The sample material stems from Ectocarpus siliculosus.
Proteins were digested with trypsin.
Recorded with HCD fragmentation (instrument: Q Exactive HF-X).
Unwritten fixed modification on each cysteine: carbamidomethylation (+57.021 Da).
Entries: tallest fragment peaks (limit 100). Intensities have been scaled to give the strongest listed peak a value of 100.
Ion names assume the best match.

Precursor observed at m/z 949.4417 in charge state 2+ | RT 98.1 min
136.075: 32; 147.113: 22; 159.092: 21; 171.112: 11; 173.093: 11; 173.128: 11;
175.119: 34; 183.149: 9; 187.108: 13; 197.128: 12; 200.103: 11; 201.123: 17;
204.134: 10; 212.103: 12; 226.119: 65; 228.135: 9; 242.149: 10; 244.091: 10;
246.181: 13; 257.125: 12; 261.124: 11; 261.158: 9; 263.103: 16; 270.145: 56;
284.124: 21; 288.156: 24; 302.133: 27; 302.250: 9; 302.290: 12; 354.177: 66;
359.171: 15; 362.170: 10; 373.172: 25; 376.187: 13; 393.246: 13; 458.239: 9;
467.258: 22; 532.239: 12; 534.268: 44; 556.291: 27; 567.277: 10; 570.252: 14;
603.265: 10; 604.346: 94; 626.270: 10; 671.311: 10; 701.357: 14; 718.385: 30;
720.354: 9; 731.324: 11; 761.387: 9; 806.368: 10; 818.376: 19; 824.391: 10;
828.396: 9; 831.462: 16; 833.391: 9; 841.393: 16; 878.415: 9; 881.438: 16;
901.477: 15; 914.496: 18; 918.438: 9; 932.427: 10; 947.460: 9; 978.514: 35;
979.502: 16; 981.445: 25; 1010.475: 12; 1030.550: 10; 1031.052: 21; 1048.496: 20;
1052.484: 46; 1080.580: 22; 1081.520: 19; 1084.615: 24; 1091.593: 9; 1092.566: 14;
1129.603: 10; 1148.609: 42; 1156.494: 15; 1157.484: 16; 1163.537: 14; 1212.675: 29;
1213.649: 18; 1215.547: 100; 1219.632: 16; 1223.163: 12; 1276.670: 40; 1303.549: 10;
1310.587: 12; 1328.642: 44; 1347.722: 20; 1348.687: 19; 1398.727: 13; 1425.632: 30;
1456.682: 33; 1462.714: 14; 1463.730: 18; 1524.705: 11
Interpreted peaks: 175.119 (y1 +R), 556.291 (y4 +YFA), 671.311 (y5 +D), 818.376 (y6 +F), 981.445 (y7 +Y), 1052.484 (y8 +A), 1215.547 (y9 +Y), 1328.642 (y10 +I), 1456.682 (y11 +Q), 841.393 (y13^2 +PQ), 570.252 (b5), 828.396 (b7-H2O), 354.177 (internal PQQ), 467.258 (internal PQQI), 701.357 (internal PQQIYA), 136.075 (immonium Y)
Putative IDs:
1) DTPQQIYAYFDYFAR (confidence 99%)
Modifications: none
Chemical formula: C90H120N20O26
Error: +0.3 ppm
Cleavages seen: 10 of 14
Species: Ectocarpus siliculosus
Neutral mass: 1896.869 Da
Stretches of unproven order: D1-T2, P3-Q4, Y12-A14
Likely co-fragmented peptide: SSIFDAGAGIM(+15.99)LNPNFVK (2+, m/z 948.98): 147.113 (y1), 246.181 (y2), 288.156 (b3), 604.346 (y5), 718.385 (y6), 806.368 (b9), 978.514 (y8), 1091.593 (y9), 1148.609 (y10), 1276.670 (y12)